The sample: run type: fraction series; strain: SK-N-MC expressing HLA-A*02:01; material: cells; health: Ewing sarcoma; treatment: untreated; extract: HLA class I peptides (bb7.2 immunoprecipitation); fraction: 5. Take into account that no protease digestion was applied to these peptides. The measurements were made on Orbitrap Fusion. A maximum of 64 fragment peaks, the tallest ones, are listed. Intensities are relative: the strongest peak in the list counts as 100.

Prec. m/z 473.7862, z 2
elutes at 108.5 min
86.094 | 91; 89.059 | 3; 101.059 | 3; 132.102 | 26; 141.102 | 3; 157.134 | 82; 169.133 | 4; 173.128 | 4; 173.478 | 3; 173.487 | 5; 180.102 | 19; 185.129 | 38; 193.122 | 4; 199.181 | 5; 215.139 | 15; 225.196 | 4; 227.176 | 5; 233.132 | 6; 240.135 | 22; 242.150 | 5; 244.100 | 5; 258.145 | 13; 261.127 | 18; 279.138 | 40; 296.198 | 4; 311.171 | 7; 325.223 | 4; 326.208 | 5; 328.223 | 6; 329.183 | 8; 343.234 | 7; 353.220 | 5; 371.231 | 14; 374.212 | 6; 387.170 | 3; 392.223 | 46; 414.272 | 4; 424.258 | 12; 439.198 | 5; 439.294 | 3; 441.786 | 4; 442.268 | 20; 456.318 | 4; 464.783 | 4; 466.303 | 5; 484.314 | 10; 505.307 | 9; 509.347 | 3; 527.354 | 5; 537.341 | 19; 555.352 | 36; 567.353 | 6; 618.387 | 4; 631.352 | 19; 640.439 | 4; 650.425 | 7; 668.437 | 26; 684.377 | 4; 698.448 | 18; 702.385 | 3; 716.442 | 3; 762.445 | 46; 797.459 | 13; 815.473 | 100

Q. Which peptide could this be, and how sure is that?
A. ALGSLILM[Oxidation]I (99%)

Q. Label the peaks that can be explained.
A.
132.102  y1
279.138  y2
392.223  y3
505.307  y4
618.387  y5
762.445  y7
185.129  b2
242.150  b3
329.183  b4
442.268  b5
555.352  b6
668.437  b7
815.473  b8
215.139  y2-CH4SO
261.127  y2-H2O
328.223  y3-CH4SO
374.212  y3-H2O
698.448  y7-CH4SO
311.171  b4-H2O
424.258  b5-H2O
537.341  b6-H2O
650.425  b7-H2O
797.459  b8-H2O
157.134  a2
414.272  a5
527.354  a6
640.439  a7
441.786  p-CH4SO²⁺
464.783  p-H2O²⁺
199.181  internal LI-CO
227.176  internal LI
240.135  internal LGS-H2O
258.145  internal LGS
371.231  internal LGSL